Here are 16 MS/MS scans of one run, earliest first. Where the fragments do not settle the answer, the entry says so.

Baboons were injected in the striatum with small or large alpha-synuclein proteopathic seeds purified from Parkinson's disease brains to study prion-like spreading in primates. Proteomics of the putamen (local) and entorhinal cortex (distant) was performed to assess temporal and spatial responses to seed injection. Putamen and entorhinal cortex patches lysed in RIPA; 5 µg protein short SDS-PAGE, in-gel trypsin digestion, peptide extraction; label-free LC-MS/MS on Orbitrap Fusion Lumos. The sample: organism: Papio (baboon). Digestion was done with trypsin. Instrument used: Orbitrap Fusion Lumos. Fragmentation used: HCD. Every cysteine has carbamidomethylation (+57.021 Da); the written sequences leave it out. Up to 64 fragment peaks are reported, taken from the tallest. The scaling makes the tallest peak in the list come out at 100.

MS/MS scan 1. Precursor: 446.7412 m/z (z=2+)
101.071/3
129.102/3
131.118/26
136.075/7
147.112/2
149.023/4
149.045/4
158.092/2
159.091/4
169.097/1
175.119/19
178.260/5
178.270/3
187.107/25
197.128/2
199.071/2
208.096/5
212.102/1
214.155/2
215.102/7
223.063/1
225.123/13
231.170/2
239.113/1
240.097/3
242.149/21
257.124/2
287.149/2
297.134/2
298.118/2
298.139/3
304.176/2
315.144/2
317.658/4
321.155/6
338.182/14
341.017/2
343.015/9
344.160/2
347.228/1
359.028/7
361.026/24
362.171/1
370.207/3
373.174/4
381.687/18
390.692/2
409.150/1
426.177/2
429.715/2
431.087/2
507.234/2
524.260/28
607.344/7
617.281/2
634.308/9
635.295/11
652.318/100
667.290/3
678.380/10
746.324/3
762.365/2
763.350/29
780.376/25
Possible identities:
* DVAPYTVK 0.90
Calculated monoisotopic mass: 891.4702 Da
Cleavages seen: 4 of 7
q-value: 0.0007
Annotated peaks:
mz,ion
147.112,y1
347.228,y3
607.344,y5
304.176,y5²⁺
678.380,y6
215.102,b2
129.102,y1-H2O
187.107,a2
136.075,Y immonium

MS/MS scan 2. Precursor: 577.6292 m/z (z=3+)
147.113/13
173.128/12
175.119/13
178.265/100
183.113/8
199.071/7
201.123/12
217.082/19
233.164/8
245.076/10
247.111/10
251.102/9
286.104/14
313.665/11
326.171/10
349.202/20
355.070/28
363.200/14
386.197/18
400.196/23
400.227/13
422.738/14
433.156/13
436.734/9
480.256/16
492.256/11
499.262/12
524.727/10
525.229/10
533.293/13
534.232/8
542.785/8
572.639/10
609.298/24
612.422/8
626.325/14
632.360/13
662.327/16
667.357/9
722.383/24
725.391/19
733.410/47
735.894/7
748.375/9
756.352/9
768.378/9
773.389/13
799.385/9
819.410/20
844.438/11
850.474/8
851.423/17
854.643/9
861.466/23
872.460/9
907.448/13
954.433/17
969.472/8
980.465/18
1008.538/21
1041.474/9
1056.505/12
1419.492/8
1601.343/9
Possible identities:
* NRLDYHIAVQNMTR 0.90
Calculated monoisotopic mass: 1729.8682 Da
Cleavages seen: 6 of 13
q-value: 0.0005
Annotated peaks:
mz,ion
175.119,y1
748.375,y6
819.410,y7
499.262,b4
662.327,b5
799.385,b6
400.196,b6²⁺
492.256,b8²⁺
Probable co-eluting peptide: RKDPEVFQTVSEGLK, 3+, precursor 578.31. Ions: y1 147.113, b3 400.227, y5 533.293, b5 626.325, y6 632.360, b6 725.391, y7 733.410, y8 861.466, b7 872.460, y9 1008.538

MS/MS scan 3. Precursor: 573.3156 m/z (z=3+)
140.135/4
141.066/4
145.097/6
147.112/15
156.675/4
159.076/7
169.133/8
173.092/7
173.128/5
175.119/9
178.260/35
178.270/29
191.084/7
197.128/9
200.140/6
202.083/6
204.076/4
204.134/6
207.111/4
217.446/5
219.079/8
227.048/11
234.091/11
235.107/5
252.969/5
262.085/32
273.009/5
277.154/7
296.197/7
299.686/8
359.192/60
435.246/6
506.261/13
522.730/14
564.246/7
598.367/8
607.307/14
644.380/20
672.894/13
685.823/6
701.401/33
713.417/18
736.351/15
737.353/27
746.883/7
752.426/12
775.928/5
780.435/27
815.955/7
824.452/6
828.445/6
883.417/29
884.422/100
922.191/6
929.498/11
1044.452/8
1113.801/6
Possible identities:
* ASGTGGPPRPEIPVGAVR 0.90
Calculated monoisotopic mass: 1716.9271 Da
Cleavages seen: 6 of 17
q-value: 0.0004
Annotated peaks:
mz,ion
175.119,y1
598.367,y6
299.686,y6²⁺
644.380,y12²⁺
672.894,y13²⁺
701.401,y14²⁺
780.435,y16²⁺
159.076,b2
141.066,b2-H2O
Probable co-eluting peptide: TCFETFPDK, 2+, precursor 572.75. Ions: y1 147.112, b2 262.085, y3 359.192, y4 506.261, y5 607.307, y6 736.351, y7 883.417

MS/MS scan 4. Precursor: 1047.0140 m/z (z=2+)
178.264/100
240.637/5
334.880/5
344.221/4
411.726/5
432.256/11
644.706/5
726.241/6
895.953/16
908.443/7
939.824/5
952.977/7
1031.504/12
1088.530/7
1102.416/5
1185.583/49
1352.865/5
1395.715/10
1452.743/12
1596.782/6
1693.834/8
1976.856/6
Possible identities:
* STGGPPGSGPLPGPPSLSSGSGSR 0.90
Calculated monoisotopic mass: 2092.0185 Da
Cleavages seen: 9 of 23
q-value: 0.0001
Annotated peaks:
mz,ion
1031.504,y11
1088.530,y12
1185.583,y13
1395.715,y15
1452.743,y16
1596.782,y18
1693.834,y19
895.953,y20²⁺
952.977,y22²⁺
908.443,b11

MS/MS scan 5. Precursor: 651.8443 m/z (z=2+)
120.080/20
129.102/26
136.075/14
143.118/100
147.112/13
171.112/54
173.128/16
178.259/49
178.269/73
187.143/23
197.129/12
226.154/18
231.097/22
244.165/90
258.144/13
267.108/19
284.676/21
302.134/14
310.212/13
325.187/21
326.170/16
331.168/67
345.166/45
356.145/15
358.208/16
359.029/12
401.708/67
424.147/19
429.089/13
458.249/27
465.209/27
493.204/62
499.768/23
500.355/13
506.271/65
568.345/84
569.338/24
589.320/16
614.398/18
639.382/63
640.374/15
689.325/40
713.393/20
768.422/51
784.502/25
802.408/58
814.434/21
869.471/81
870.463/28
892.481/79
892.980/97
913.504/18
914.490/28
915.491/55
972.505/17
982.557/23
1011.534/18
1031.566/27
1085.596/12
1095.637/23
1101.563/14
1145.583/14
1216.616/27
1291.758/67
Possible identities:
* EAASCAVNLVLR 0.90
Calculated monoisotopic mass: 1301.6762 Da
Cleavages seen: 4 of 11
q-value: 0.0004
Annotated peaks:
mz,ion
500.355,y4
614.398,y5
784.502,y7
1031.566,y9
1085.596,y10-NH3
Probable co-eluting peptide: VAPEEHPVLLTEAPLNPK, 3+, precursor 652.03. Ions: y1 147.112, b2 171.112, y2 244.165, y3 358.208, y5 568.345, y6 639.382, y7 768.422, y8 869.471, y9 982.557, y10 1095.637, y12 1291.758

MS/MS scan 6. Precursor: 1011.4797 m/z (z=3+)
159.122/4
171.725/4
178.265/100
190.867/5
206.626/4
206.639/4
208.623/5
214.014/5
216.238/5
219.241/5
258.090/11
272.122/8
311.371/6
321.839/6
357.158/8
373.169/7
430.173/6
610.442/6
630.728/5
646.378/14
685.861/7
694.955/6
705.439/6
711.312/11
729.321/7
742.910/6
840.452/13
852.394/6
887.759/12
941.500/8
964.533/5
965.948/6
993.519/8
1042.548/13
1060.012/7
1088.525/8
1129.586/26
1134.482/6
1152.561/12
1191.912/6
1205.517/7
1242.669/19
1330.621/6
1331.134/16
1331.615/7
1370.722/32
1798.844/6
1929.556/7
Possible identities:
* VGDTPCVGAGGYADNDIGAISTTGHGESILK 0.90
Calculated monoisotopic mass: 3031.4193 Da
Cleavages seen: 14 of 30
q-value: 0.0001
Annotated peaks:
mz,ion
646.378,y6
840.452,y8
941.500,y9
1042.548,y10
1129.586,y11
1242.669,y12
1370.722,y14
685.861,y14²⁺
1060.012,y21²⁺
1088.525,y22²⁺
1152.561,y24²⁺
1330.621,y27²⁺
272.122,b3
373.169,b4
729.321,b7
1134.482,b12
1205.517,b13
711.312,b7-H2O
258.090,internal-PC
357.158,internal-PCV
1331.134,y27²⁺ M+1

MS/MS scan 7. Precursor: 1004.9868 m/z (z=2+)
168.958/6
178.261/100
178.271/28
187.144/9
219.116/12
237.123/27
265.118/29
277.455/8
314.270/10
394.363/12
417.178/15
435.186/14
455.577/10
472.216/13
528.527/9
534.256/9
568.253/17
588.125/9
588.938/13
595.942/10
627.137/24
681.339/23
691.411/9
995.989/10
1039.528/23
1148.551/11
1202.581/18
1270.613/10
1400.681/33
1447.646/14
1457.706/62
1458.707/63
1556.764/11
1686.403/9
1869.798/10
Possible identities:
* TYTSVGPTYSTAVLNCFK 0.90
Calculated monoisotopic mass: 2007.9612 Da
Cleavages seen: 8 of 17
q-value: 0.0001
Annotated peaks:
mz,ion
568.253,y4
681.339,y5
1039.528,y9
1202.581,y10
1400.681,y12
1457.706,y13
1556.764,y14
265.118,b2
435.186,b4-H2O
534.256,b5-H2O
237.123,a2
995.989,prec-H2O²⁺
1458.707,y13 M+1

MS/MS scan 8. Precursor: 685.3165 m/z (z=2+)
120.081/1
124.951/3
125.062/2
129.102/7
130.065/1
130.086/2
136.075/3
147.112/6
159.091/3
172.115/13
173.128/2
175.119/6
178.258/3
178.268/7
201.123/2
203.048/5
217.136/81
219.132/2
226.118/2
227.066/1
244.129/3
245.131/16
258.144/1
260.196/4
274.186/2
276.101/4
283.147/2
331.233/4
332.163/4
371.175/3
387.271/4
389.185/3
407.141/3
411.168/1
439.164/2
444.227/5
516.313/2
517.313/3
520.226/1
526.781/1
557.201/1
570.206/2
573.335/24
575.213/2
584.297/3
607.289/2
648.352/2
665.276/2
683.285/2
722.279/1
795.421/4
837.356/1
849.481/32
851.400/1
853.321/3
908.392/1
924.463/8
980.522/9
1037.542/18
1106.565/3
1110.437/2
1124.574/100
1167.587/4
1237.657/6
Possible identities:
* [Acetyl]-CDKEFMWALK 0.90
Calculated monoisotopic mass: 1368.6206 Da
Cleavages seen: 9 of 9
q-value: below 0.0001
Annotated peaks:
mz,ion
147.112,y1
260.196,y2
331.233,y3
517.313,y4
648.352,y5
795.421,y6
924.463,y7
526.781,y8²⁺
1167.587,y9
584.297,y9²⁺
203.048,b1
575.213,b4
722.279,b5
853.321,b6
1110.437,b8
129.102,y1-H2O
130.086,y1-NH3
557.201,b4-H2O
120.081,F immonium
159.091,W immonium
Probable co-eluting peptide: MISGMYLGEIVR, 2+, precursor 684.85. Ions: y1 175.119, b2 245.131, y2 274.186, b3 332.163, y3 387.271, b4 389.185, y4 516.313, b5 520.226, y5 573.335, b6 683.285, y7 849.481, y8 980.522, y9 1037.542, y10 1124.574, y11 1237.657

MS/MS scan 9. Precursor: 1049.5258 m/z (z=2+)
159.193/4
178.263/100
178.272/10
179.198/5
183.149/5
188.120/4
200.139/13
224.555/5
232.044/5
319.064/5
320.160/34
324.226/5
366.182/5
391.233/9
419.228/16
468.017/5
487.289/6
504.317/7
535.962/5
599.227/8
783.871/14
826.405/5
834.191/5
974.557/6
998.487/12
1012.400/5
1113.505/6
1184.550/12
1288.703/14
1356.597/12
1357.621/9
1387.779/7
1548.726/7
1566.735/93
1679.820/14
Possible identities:
* GVYVLPIGDADATGAATTSYR 0.90
Calculated monoisotopic mass: 2097.0378 Da
Cleavages seen: 8 of 20
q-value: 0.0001
Annotated peaks:
mz,ion
826.405,y8
998.487,y10
1113.505,y11
1184.550,y12
1356.597,y14
1566.735,y16
783.871,y16²⁺
1679.820,y17
320.160,b3
419.228,b4
1548.726,y16-H2O
391.233,a4
324.226,internal-LPI

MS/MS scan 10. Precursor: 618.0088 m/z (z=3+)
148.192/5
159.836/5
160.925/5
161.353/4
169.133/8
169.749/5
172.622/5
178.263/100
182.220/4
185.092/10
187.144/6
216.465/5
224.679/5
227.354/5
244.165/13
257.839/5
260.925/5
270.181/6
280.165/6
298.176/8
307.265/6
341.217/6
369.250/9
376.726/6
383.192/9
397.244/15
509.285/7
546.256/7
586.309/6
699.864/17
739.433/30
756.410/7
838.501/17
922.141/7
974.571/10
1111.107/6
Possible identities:
* GLVAIPVSIFCSVPHQK 0.90
Calculated monoisotopic mass: 1851.0077 Da
Cleavages seen: 4 of 16
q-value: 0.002
Annotated peaks:
mz,ion
509.285,y4
699.864,y12²⁺
756.410,y13²⁺
270.181,b3
341.217,b4

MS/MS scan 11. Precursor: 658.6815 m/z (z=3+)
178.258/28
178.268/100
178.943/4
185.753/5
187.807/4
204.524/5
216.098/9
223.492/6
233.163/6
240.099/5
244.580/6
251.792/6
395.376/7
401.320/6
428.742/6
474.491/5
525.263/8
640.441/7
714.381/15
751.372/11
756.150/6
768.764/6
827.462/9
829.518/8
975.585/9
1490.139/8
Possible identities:
* LHNGELSPEAVLFTYVGK 0.60
* anything else 0.40
Annotated peaks:
mz,ion
714.381,y6
827.462,y7
751.372,b7

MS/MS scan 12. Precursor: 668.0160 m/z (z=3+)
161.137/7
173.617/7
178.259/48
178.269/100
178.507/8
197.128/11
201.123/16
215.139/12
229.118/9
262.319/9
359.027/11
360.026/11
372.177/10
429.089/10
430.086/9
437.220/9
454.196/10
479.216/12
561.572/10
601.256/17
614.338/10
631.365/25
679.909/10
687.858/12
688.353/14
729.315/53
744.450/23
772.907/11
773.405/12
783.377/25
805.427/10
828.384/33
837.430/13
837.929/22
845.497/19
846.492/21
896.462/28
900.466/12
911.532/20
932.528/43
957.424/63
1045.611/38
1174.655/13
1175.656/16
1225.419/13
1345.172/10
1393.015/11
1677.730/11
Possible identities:
* ERGEEQVELSTIEELIK 0.99
Calculated monoisotopic mass: 2001.0266 Da
Cleavages seen: 8 of 16
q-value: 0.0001
Annotated peaks:
mz,ion
631.365,y5
744.450,y6
845.497,y7
932.528,y8
1045.611,y9
1174.655,y10
601.256,b5
729.315,b6
828.384,b7
957.424,b8
479.216,b8²⁺
614.338,y5-NH3
372.177,internal-IEE
1175.656,y10 M+1

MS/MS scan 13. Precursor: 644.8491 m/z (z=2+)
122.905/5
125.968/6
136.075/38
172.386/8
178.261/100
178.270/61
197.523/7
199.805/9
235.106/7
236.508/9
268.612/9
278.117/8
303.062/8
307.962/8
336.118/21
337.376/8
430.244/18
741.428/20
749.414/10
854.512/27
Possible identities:
* DGYVLTPLPWK 0.90
Calculated monoisotopic mass: 1287.6863 Da
Cleavages seen: 4 of 10
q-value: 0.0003
Annotated peaks:
mz,ion
430.244,y3
741.428,y6
854.512,y7
336.118,b3
136.075,Y immonium

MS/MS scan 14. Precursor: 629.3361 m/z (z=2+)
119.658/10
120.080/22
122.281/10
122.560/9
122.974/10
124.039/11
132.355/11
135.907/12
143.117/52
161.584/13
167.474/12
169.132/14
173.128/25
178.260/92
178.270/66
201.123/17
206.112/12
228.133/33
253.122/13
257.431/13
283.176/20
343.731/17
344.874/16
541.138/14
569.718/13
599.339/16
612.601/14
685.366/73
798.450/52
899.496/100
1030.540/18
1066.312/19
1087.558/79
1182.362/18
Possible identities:
* AVGHLIPFM[Oxidation]EK 0.60
* anything else 0.40
Annotated peaks:
mz,ion
1030.540,y8
1087.558,y9
228.133,b3
143.117,a2
120.080,F immonium

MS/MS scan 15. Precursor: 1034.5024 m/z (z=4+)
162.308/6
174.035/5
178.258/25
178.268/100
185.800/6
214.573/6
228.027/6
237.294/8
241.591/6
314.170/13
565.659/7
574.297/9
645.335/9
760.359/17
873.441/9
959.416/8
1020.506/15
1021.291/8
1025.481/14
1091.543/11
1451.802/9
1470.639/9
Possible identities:
* EALLPLAPPQPASPAEEDKMPPYDEQTQAFIDAAQEAR 0.60
* anything else 0.40
Annotated peaks:
mz,ion
574.297,y5
645.335,y6
760.359,y7
873.441,y8
1020.506,y9
1091.543,y10
1025.481,y18²⁺
314.170,b3

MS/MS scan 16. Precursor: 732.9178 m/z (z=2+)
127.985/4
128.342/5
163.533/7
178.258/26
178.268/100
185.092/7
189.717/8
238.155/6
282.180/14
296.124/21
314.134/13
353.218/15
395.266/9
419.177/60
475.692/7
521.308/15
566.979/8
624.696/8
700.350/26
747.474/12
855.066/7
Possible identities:
* LLPALASVPALPSES 0.60
* anything else 0.40
Annotated peaks:
mz,ion
419.177,y4
700.350,y7
395.266,b4
747.474,b8-H2O
282.180,internal-LPA
296.124,internal-PSE-H2O
314.134,internal-PSE
353.218,internal-PALA